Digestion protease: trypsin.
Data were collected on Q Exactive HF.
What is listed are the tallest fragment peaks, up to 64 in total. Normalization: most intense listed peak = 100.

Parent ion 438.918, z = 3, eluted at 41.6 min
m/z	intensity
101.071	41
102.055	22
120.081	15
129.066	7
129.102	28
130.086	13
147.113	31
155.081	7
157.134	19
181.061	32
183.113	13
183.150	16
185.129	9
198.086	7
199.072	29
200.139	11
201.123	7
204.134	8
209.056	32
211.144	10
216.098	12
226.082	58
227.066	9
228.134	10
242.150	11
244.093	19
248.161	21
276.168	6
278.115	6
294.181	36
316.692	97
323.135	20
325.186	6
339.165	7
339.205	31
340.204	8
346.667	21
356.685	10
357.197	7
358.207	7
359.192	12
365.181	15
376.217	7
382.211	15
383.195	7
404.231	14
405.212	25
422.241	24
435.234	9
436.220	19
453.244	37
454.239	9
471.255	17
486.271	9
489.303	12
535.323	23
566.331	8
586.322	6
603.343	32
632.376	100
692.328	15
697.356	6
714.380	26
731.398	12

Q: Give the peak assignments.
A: 147.113 -> y1 +K | 248.161 -> y2 +T | 376.217 -> y3 +Q | 489.303 -> y4 +L | 603.343 -> y5 +N | 731.398 -> y6 +Q | 228.134 -> b2 +QV | 471.255 -> b5 +ATA | 129.102 -> y1-H2O | 130.086 -> y1-NH3 | 358.207 -> y3-H2O | 359.192 -> y3-NH3 | 586.322 -> y5-NH3 | 714.380 -> y6-NH3 | 357.197 -> y6-H2O^2 | 382.211 -> b4-H2O | 383.195 -> b4-NH3 | 453.244 -> b5-H2O | 566.331 -> b6-H2O | 101.071 -> a1 | 200.139 -> a2

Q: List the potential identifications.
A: QVATALQNLQTK
Match probability: 0.99

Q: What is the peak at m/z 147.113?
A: The peak at m/z 147.113 comes from y1, that is, the last residue (K), charge 1+.